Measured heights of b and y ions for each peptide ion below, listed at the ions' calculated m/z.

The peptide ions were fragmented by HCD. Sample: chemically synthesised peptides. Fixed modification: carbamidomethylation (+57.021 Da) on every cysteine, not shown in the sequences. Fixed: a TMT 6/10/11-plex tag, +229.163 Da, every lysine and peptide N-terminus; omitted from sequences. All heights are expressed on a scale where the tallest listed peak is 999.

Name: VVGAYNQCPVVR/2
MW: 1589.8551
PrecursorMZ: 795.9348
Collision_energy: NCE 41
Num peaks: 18
175.119 849 y_1
274.187 120 y_2
329.239 999 b_1
428.307 310 b_2
470.309 370 y_4
485.328 430 b_3
556.366 789 b_4
630.339 130 y_5
719.429 370 b_5
758.398 80 y_6
833.472 240 b_6
872.441 80 y_7
961.530 170 b_7
1035.504 80 y_8
1106.541 50 y_9
1121.561 70 b_8
1163.563 210 y_10
1262.631 230 y_11

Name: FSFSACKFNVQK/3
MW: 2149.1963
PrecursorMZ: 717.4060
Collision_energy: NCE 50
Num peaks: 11
376.276 679 y_1
377.239 999 b_1
464.271 869 b_2
504.334 360 y_2
603.403 170 y_3
611.339 539 b_3
698.371 689 b_4
717.446 180 y_4
769.408 360 b_5
864.514 110 y_5
929.439 210 b_6

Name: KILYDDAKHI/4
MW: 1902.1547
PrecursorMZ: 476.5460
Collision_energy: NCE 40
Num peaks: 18
132.102 40 y_1
269.161 410 y_2
294.218 130 b_1 2+
313.713 30 y_3 2+
349.232 80 y_4 2+
350.760 270 b_2 2+
406.745 70 y_5 2+
407.302 490 b_3 2+
488.833 190 b_4 2+
545.674 999 b_8 3+
546.347 859 b_5 2+
587.428 40 b_1
591.361 40 b_9 3+
603.860 919 b_6 2+
626.419 40 y_3
639.379 180 b_7 2+
697.456 20 y_4
927.510 20 y_6